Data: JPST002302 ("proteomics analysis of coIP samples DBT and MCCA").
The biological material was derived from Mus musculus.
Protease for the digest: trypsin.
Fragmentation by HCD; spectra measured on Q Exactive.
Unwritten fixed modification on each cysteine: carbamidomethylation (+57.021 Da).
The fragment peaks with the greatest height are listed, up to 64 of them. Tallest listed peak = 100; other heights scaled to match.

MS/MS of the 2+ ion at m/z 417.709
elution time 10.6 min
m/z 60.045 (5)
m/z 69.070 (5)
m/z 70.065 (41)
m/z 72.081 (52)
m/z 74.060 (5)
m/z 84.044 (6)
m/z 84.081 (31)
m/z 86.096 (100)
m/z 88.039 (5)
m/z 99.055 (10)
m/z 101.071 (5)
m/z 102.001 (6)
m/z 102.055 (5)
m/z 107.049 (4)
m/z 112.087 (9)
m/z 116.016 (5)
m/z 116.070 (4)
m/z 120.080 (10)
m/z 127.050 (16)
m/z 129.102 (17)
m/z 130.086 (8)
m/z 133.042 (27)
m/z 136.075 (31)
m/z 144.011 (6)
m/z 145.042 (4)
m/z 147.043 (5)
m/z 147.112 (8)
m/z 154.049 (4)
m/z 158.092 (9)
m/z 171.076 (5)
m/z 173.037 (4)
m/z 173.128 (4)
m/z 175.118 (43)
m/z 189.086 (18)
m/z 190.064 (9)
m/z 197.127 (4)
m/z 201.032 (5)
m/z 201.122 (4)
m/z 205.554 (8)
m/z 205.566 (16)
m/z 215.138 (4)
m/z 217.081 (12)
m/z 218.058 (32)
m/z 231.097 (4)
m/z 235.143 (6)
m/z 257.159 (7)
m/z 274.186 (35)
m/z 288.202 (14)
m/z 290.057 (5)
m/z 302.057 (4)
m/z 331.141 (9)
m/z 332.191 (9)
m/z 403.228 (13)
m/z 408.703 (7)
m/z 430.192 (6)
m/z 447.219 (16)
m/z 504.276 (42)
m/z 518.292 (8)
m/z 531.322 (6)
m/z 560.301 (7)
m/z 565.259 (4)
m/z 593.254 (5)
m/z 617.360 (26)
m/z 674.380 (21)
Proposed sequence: CGLTEVR, confident, 99%
PTMs: only the fixed ones | Calculated monoisotopic mass: 833.4065 Da | Protein: Ribonuclease inhibitor (Rnh1, Q91VI7) | Position in protein: 33-39 | Species: Mus musculus | Precursor neutral mass: 833.403 Da | Cleavage: one end was not made by the enzyme
Explained peaks: 86.096 [L/I immonium] | 72.081 [V immonium] | 175.118 [y1+] | 504.276 [y4+] | 274.186 [y2+] | 218.058 [b2+] | 133.042 [a1+] | 617.360 [y5+] | 674.380 [y6+] | 403.228 [y3+] | 158.092 [y1-NH3+] | 331.141 [b3+] | 190.064 [a2+] | 112.087 [R-NH3 immonium] | 408.703 [p-H2O++] | 257.159 [y2-NH3+] | 84.044 [E-H2O immonium] | 74.060 [T immonium] | 102.055 [E immonium] | 215.138 [int. LT] | 231.097 [int. TE] | 197.127 [int. LT-H2O]